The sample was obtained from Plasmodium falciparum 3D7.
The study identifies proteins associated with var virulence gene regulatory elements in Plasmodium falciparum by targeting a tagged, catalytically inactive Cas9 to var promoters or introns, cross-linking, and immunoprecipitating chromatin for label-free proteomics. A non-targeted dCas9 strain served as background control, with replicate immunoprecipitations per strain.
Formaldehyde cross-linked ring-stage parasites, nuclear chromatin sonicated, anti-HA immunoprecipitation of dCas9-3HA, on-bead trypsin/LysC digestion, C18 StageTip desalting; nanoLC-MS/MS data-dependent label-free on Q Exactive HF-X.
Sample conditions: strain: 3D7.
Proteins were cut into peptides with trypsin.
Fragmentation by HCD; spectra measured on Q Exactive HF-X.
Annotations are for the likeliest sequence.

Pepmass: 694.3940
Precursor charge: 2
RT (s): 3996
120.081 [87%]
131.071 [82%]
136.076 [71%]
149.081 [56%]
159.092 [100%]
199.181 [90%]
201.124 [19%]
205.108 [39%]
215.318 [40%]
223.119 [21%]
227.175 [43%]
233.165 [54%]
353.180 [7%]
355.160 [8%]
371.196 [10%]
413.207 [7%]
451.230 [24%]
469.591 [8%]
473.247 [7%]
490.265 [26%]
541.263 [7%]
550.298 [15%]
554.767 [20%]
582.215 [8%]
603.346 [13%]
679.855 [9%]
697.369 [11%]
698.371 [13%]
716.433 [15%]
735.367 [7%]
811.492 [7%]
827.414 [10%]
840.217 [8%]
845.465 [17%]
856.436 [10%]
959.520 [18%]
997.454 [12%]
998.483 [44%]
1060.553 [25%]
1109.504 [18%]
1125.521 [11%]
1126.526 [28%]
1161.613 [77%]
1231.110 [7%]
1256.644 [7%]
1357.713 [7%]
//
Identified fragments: 199.181: a(2), 227.175: b(2), 490.265: y(4), 603.346: y(5), 716.433: y(6), 845.465: y(7), 959.520: y(8), 1060.553: y(9), 1161.613: y(10)
Match: IITTNELISLDR (confidence 0.99)
Modified residues: none | Elemental formula: C60H106N16O21 | Monoisotopic mass: 1386.7718 Da | Cleavages seen: 7 of 11 | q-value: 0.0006 | Organism: Plasmodium falciparum | Precursor neutral mass: 1386.773 Da | Order not fixed by the main ion series: S9-R12